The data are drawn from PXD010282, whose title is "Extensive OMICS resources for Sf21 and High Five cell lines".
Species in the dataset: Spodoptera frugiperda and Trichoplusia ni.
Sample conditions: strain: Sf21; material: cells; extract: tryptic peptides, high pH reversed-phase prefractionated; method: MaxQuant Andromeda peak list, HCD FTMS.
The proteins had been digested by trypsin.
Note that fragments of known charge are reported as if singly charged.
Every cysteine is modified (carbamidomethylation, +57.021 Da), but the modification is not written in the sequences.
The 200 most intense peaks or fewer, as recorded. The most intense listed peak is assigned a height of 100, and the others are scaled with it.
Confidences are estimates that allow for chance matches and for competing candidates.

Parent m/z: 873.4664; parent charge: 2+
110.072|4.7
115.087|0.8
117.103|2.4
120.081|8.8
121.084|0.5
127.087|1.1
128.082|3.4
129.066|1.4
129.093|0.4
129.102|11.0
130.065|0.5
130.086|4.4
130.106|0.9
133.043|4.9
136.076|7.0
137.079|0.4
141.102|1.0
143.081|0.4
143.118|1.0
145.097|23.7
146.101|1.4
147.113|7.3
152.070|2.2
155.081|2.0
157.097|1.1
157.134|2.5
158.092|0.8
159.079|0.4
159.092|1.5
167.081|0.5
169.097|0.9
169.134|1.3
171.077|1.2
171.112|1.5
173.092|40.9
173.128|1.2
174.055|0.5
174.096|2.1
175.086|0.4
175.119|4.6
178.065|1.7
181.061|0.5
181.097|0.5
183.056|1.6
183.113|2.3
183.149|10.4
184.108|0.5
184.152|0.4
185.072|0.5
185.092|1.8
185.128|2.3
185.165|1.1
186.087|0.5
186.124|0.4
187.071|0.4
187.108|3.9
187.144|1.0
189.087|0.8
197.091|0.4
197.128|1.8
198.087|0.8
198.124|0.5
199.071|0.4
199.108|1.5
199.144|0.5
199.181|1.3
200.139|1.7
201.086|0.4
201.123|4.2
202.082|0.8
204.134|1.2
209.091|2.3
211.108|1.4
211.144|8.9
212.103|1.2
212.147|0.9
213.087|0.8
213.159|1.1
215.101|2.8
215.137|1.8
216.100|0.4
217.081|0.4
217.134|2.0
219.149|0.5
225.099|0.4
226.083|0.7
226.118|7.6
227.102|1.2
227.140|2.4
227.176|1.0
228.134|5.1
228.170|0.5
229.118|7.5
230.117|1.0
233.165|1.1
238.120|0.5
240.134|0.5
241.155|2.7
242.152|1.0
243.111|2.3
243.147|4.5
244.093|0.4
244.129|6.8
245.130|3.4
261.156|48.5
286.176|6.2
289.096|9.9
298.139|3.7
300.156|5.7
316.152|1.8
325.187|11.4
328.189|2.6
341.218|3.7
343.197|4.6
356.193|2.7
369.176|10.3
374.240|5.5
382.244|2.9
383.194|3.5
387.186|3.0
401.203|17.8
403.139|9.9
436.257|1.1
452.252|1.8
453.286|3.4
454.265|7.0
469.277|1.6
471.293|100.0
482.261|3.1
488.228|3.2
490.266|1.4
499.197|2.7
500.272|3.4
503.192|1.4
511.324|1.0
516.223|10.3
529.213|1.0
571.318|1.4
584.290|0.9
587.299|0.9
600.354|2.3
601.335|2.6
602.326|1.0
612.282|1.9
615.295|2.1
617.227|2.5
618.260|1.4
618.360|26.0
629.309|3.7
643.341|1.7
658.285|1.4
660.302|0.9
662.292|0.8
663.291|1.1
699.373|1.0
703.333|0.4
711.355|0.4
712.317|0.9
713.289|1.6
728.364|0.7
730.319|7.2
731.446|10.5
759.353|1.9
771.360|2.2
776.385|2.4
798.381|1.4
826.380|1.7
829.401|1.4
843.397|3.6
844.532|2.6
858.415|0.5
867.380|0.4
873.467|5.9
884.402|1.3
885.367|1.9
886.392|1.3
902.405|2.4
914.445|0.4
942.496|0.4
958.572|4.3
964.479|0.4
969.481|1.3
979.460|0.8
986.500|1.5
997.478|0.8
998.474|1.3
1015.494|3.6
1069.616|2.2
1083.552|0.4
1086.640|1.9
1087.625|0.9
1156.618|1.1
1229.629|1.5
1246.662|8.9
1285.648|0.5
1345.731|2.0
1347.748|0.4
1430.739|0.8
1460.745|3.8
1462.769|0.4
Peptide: TAIDVCQNILFPINK (99%)
PTMs: only the fixed ones
Molecular formula: C78H128N20O23S
Share of listed intensity explained: 72%
Bond coverage: 13 of 14
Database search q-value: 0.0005
Annotated peaks: 120.08 imm(F), 121.08 imm(F) isotope, 129.10 y1-H2O, 130.09 y1-NH3, 130.11 y1-H2O isotope, 133.04 imm(C(cam)), 145.10 a2, 146.10 a2 isotope, 147.11 y1, 155.08 b2-H2O, 157.13 int. AI-CO, 173.09 b2, 174.10 b2 isotope, 183.15 int. PI-CO, 184.15 int. PI-CO isotope, 185.13 int. AI, 187.11 int. DV-CO, 199.18 int. IL-CO, 200.14 int. NI-CO, 201.12 int. ID-CO, 211.14 int. PI, 212.15 int. PI isotope, 215.10 int. DV, 217.13 int. FP-CO, 227.18 int. IL, 228.13 int. NI, 229.12 int. ID, 243.11 int. QN, 243.15 y2-H2O, 244.13 y2-NH3, 245.13 int. FP, 261.16 y2, 286.18 b3, 289.10 int. CQ, 300.16 int. AID, 325.19 int. PIN, 328.19 int. IDV, 341.22 int. NIL, 356.19 int. QNI, 374.24 y3, 383.19 b4-H2O, 401.20 b4, 403.14 int. CQN, 453.29 y4-H2O, 454.27 y4-NH3, 469.28 int. QNIL, 471.29 y4, 482.26 b5-H2O, 500.27 b5, 503.19 int. DVCQ, 516.22 int. CQNI, 601.34 y5-NH3, 618.36 y5, 660.30 b6, 731.45 y6, 844.53 y7, 873.47 precursor++, 884.40 b8-H2O, 902.41 b8, 958.57 y8, 997.48 b9-H2O, 1015.49 b9, 1086.64 y9, 1229.63 y10-NH3, 1246.66 y10, 1345.73 y11, 1460.75 y12